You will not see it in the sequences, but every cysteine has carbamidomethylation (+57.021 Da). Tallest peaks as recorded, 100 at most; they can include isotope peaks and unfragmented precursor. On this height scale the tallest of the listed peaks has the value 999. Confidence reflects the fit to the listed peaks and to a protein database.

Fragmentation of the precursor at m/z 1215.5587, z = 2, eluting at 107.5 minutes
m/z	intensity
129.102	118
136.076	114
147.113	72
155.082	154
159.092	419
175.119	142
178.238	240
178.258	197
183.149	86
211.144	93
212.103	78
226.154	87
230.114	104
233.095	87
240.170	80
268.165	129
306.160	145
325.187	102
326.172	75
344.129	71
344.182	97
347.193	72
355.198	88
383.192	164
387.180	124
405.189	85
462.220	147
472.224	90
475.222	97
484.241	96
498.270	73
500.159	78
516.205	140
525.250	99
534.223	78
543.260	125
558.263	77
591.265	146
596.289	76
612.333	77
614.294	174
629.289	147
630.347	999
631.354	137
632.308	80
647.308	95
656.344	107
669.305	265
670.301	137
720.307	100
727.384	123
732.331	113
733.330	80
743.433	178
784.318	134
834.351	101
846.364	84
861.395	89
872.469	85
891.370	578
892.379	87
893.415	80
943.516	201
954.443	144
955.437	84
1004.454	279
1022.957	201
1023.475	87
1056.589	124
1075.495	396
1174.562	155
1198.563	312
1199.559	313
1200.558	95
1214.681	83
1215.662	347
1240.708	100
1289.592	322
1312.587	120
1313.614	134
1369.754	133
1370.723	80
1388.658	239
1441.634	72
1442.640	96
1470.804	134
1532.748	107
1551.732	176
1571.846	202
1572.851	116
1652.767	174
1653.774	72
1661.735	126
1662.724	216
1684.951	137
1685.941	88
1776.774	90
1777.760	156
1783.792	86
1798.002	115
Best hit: ATMTELMTYVDVAIGNEEDAEK (99%)
Modified residues: none
Molecular formula: C102H164N24O40S2
Monoisotopic mass: 2429.0978 Da
Share of listed intensity explained: 27%
Backbone bonds with an ion: 16 of 21
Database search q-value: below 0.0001
Precursor neutral mass: 2429.103 Da
Matched peaks: y1-H2O+ = 129.102, immonium Y = 136.076, y1+ = 147.113, b2-H2O+ = 155.082, TEL-H2O internal = 326.172, TEL internal = 344.182, y3+ = 347.193, y4+ = 462.220, MTEL internal = 475.222, b5+ = 534.223, y5+ = 591.265, b6+ = 647.308, y6+ = 720.307, y7+ = 834.351, y8+ = 891.370, y8+ iso1 = 892.379, y9+ = 1004.454, y10+ = 1075.495, y11+ = 1174.562, y12+ = 1289.592, y13+ = 1388.658, y14+ = 1551.732, y15+ = 1652.767, y15+ iso1 = 1653.774

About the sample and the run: The biological material was derived from Moorella thermoacetica ATCC 39073. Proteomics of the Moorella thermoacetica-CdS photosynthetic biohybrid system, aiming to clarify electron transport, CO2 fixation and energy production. Sample details: strain: ATCC 39073. Proteolytic enzyme: trypsin. Mass spectrometer: Orbitrap Fusion Lumos. Fragmentation method: HCD.